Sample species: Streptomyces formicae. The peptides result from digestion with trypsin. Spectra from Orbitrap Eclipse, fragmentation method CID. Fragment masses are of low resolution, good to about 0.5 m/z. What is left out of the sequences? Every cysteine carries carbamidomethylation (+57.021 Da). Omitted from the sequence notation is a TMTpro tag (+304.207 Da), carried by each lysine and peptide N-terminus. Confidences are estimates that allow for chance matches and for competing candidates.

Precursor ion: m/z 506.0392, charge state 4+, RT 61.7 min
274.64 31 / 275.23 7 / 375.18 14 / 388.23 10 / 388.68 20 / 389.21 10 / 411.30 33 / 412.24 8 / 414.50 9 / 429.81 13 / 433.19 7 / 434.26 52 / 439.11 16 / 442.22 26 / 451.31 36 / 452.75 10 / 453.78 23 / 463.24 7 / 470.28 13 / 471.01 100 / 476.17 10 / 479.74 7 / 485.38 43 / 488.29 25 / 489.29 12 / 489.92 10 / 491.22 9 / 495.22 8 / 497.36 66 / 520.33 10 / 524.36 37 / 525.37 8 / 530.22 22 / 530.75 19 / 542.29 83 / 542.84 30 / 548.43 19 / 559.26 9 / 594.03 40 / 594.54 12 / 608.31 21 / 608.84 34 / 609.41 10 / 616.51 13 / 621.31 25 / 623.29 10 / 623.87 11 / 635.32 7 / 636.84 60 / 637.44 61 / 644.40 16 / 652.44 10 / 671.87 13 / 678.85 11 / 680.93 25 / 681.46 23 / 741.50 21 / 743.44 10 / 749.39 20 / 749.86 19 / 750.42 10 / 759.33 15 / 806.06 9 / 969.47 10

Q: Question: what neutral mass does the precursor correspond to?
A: 2020.128 Da, obtained as 4 × (m/z − 1.00728).

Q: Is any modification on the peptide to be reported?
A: The answer is no.

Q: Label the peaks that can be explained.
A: 411.30 y3, 524.36 y4, 652.44 y5, 749.39 y6, 559.26 y10++, 452.75 b5++, 608.84 b8++, 636.84 b9++, 806.06 b12++, 635.32 y5-NH3, 412.24 y3 isotope, 525.37 y4 isotope

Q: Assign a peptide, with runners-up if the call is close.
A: AWGERPLTGPQLHVR, 99%